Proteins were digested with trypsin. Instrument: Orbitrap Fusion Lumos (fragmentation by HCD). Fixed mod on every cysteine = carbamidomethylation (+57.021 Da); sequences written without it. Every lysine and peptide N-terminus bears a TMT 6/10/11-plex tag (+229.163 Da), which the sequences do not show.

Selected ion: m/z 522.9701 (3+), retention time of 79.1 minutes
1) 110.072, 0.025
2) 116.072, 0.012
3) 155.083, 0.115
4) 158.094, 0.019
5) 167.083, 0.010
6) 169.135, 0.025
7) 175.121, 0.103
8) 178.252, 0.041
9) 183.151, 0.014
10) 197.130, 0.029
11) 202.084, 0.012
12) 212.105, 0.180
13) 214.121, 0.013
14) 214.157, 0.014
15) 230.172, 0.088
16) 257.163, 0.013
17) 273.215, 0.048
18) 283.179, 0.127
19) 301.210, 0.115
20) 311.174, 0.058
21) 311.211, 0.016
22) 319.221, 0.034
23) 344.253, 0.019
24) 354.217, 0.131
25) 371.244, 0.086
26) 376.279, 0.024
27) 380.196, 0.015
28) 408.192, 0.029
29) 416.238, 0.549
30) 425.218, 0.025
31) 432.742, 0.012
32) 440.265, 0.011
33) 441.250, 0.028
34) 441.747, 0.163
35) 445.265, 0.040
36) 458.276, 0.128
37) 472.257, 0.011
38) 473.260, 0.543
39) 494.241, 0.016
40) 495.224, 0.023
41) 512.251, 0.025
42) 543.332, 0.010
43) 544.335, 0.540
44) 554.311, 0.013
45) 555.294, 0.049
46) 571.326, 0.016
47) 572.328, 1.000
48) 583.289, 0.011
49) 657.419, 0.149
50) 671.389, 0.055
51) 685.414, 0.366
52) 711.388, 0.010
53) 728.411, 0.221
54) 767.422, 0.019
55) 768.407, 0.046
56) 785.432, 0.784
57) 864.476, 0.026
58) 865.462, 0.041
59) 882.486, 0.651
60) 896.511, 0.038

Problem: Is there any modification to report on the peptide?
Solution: Yes, it bears deamidation on N2.

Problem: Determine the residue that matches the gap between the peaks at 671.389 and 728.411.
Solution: The spacing comes out at 57.022. That corresponds to glycine (G), residue mass 57.021.

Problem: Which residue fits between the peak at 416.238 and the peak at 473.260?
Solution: Observed difference: 57.022. Matching residue: glycine (G). Residue mass: 57.021.

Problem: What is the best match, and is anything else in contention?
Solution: AN(deam)GVLPGGVNSPVR
ID confidence: secure

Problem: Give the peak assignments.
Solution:
155.083 → internal PG
158.094 → y1-NH3
169.135 → internal PV-CO
175.121 → y1
197.130 → internal PV
202.084 → internal NS
212.105 → internal PGG
214.121 → internal VN
230.172 → intact tag
257.163 → y2-NH3
273.215 → a1
301.210 → b1
311.174 → internal PGGV
354.217 → y3-NH3
371.244 → y3
416.238 → b2
425.218 → internal PGGVN
432.742 → y9-H2O 2+
440.265 → y4-H2O
441.250 → y4-NH3
441.747 → y9 2+
445.265 → a3
458.276 → y4
473.260 → b3
512.251 → internal PGGVNS
544.335 → a4
572.328 → b4
657.419 → a5
671.389 → y6
685.414 → b5
711.388 → y7-NH3
728.411 → y7
767.422 → y8-H2O
768.407 → y8-NH3
785.432 → y8
864.476 → y9-H2O
865.462 → y9-NH3
882.486 → y9
896.511 → b8